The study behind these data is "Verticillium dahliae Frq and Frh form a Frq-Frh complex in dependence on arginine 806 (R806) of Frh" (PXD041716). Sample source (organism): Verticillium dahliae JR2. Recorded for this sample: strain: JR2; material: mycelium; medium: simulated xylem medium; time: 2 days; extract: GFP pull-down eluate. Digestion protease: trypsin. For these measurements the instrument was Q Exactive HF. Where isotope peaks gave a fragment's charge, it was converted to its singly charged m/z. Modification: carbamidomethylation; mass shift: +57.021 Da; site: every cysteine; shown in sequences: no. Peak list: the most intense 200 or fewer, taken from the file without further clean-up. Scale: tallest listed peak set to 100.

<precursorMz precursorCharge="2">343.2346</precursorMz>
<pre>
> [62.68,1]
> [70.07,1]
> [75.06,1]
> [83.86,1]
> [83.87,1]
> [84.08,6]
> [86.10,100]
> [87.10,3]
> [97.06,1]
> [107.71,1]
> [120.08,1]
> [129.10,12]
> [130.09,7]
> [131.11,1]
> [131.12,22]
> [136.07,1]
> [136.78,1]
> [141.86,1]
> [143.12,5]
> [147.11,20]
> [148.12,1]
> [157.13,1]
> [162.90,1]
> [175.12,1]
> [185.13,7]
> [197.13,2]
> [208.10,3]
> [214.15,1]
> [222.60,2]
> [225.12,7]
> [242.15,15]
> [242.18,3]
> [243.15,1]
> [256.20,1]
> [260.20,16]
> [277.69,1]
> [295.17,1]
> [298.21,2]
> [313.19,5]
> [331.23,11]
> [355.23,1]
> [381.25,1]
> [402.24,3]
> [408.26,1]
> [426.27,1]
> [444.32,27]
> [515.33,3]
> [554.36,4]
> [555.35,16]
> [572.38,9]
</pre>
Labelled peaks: 147.11 is y1 +K, 260.20 is y2 +L, 331.23 is y3 +A, 572.38 is y6 +LAG, 298.21 is b3 +LLA, 355.23 is b4 +G, 426.27 is b5 +A, 129.10 is y1-H2O, 130.09 is y1-NH3, 242.18 is y2-H2O, 555.35 is y6-NH3, 408.26 is b5-H2O, 157.13 is internal LA-CO, 185.13 is internal LA, 242.15 is internal LAG, 313.19 is internal LAGA, 84.08 is immonium K-NH3, 86.10 is immonium L/I, 87.10 is immonium L/I isotope, 148.12 is y1 isotope, 243.15 is internal LAG isotope
Proposed peptide: LLAGALK
Confidence in the match: 0.45
Other contenders: LAGALLK - 0.35; none of these - 0.20
Precursor neutral mass: 684.455 Da